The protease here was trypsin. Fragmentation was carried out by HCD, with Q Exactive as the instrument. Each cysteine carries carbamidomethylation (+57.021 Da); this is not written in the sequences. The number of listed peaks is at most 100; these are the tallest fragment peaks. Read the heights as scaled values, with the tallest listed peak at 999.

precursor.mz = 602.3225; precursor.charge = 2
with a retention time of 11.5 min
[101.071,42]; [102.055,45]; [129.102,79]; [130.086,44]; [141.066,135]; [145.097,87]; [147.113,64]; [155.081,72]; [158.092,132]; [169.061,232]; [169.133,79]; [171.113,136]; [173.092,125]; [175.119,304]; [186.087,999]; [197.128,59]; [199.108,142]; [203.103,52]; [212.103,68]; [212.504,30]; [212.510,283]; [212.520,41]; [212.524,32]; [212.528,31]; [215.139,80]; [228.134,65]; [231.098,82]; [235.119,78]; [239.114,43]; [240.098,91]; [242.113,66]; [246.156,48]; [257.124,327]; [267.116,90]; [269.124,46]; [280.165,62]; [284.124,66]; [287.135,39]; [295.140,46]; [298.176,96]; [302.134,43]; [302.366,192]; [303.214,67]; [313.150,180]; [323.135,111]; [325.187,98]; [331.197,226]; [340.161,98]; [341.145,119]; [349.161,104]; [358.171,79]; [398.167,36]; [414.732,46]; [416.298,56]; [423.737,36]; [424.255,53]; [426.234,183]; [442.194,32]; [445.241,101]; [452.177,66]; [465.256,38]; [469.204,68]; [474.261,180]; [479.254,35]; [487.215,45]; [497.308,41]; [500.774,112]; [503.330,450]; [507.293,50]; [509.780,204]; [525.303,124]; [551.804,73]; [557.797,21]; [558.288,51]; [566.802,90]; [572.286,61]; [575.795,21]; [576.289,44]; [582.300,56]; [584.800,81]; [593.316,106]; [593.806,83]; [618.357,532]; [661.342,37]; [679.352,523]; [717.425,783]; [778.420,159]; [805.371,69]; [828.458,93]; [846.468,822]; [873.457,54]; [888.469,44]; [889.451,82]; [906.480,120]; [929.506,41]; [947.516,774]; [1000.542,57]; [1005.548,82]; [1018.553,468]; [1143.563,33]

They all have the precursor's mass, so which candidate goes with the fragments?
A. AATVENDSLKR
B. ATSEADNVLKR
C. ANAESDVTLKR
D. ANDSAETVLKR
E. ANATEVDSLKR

E

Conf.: almost certain
Assignments: 102.055: imm(E); 145.097: internal-AT-CO; 155.081: internal-AT-H2O; 158.092: a2; 169.061: b2-NH3; 173.092: internal-AT; 175.119: y1; 186.087: b2; 203.103: internal-TE-CO; 231.098: internal-TE; 239.114: b3-H2O; 240.098: b3-NH3; 257.124: b3; 269.124: internal-NAT-H2O; 284.124: internal-ATE-H2O; 287.135: internal-NAT; 302.134: internal-ATE; 303.214: y2; 340.161: b4-H2O; 341.145: b4-NH3; 358.171: b4; 414.732: y7-H2O++; 416.298: y3; 423.737: y7++; 465.256: y8-H2O++; 469.204: b5-H2O; 474.261: y8++; 487.215: b5; 500.774: y9-H2O++; 503.330: y4; 509.780: y9++; 557.797: y10-H2O++; 558.288: y10-NH3++; 566.802: y10++; 593.316: precursor-H2O++; 593.806: precursor-NH3++; 618.357: y5; 717.425: y6; 828.458: y7-H2O; 846.468: y7; 929.506: y8-H2O; 947.516: y8; 1000.542: y9-H2O; 1018.553: y9